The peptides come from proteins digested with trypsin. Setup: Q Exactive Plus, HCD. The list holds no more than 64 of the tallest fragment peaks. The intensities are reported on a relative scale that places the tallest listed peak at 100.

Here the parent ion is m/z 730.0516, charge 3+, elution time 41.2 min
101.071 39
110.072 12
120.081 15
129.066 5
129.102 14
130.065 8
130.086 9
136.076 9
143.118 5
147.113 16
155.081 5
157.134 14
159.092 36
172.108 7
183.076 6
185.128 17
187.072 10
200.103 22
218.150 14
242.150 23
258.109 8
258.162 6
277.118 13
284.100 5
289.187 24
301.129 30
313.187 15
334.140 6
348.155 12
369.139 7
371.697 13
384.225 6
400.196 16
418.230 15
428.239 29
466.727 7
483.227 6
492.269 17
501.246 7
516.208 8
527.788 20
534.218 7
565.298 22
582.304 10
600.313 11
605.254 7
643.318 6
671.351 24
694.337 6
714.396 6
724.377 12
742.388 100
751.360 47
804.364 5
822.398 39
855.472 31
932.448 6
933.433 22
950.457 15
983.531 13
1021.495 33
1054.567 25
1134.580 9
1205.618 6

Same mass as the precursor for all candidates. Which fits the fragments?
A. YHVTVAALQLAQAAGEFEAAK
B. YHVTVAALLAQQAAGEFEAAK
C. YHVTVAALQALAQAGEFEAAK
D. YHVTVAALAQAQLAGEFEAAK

The answer is C.

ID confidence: firm
Fragment assignments:
| m/z | ion |
|---|---|
| 101.071 | Q immonium |
| 110.072 | H immonium |
| 120.081 | F immonium |
| 129.066 | int(AG) |
| 129.102 | y1-H2O |
| 130.086 | y1-NH3 |
| 136.076 | Y immonium |
| 147.113 | y1 |
| 157.134 | int(AL-CO) |
| 172.108 | int(QA-CO) |
| 185.128 | int(AL) |
| 187.072 | int(GE) |
| 200.103 | int(QA) |
| 218.150 | y2 |
| 242.150 | int(LQ) |
| 258.109 | int(AGE) |
| 277.118 | int(EF) |
| 289.187 | y3 |
| 301.129 | b2 |
| 313.187 | int(ALQ) |
| 334.140 | int(GEF) |
| 348.155 | int(FEA) |
| 371.697 | b7^2 |
| 384.225 | int(AALQ) |
| 400.196 | b3 |
| 418.230 | y4 |
| 428.239 | b8^2 |
| 466.727 | y9-H2O^2 |
| 492.269 | b9^2 |
| 501.246 | b4 |
| 527.788 | b10^2 |
| 565.298 | y5 |
| 582.304 | b5-H2O |
| 600.313 | b5 |
| 671.351 | b6 |
| 694.337 | y6 |
| 714.396 | a7 |
| 724.377 | precursor-NH3^3 |
| 742.388 | b7 |
| 751.360 | y7 |
| 822.398 | y8 |
| 855.472 | b8 |
| 932.448 | y9-H2O |
| 933.433 | y9-NH3 |
| 950.457 | y9 |
| 983.531 | b9 |
| 1021.495 | y10 |
| 1054.567 | b10 |
| 1134.580 | y11 |
| 1205.618 | y12 |